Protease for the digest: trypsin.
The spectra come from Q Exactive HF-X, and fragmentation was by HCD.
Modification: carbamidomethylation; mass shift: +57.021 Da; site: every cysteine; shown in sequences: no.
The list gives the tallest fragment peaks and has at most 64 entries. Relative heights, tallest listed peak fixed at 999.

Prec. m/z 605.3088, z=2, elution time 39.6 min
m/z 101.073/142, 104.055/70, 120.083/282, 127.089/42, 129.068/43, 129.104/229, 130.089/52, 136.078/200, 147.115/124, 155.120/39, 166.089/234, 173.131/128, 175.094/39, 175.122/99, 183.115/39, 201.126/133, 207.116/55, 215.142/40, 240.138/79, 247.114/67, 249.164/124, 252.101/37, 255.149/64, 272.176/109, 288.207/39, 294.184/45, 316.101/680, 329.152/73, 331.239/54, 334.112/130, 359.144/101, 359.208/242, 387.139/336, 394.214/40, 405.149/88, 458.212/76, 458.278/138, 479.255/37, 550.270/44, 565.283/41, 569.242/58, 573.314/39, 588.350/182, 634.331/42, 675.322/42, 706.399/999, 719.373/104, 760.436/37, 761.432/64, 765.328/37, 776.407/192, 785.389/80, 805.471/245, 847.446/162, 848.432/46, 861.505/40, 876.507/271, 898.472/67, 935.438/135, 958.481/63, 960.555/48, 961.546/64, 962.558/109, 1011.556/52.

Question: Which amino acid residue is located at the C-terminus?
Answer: Arginine (R)

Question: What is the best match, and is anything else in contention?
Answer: EGM(+15.99)AVTFVSPR
How sure: confident
Alternative assignments: none

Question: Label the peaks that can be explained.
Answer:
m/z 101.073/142 [?], 104.055/70 [immonium M], 120.083/282 [immonium F], 127.089/42 [?], 129.068/43 [?], 129.104/229 [?], 130.089/52 [?], 136.078/200 [?], 147.115/124 [?], 155.120/39 [?], 166.089/234 [?], 173.131/128 [internal-VT-CO], 175.094/39 [?], 175.122/99 [y1+], 183.115/39 [internal-VT-H2O], 201.126/133 [internal-VT], 207.116/55 [?], 215.142/40 [?], 240.138/79 [?], 247.114/67 [?], 249.164/124 [?], 252.101/37 [?], 255.149/64 [y2-NH3+], 272.176/109 [y2+], 288.207/39 [?], 294.184/45 [?], 316.101/680 [b3-H2O+], 329.152/73 [?], 331.239/54 [?], 334.112/130 [b3+], 359.144/101 [?], 359.208/242 [y3+], 387.139/336 [b4-H2O+], 394.214/40 [?], 405.149/88 [b4+], 458.212/76 [?], 458.278/138 [y4+], 479.255/37 [?], 550.270/44 [?], 565.283/41 [?], 569.242/58 [?], 573.314/39 [?], 588.350/182 [?], 634.331/42 [?], 675.322/42 [?], 706.399/999 [y6+], 719.373/104 [?], 760.436/37 [?], 761.432/64 [?], 765.328/37 [?], 776.407/192 [?], 785.389/80 [?], 805.471/245 [y7+], 847.446/162 [?], 848.432/46 [?], 861.505/40 [?], 876.507/271 [y8+], 898.472/67 [?], 935.438/135 [?], 958.481/63 [?], 960.555/48 [?], 961.546/64 [?], 962.558/109 [?], 1011.556/52 [?].

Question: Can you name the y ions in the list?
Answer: y1, y2, y3, y4, y6, y7 and y8.

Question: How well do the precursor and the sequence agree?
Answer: With a calculated m/z of 605.3003, the error comes to +14.1 ppm.

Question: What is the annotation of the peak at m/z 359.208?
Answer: The signal at m/z 359.208 is annotated y3+: the last 3 residues (SPR), charge 1+.

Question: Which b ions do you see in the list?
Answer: b3 and b4.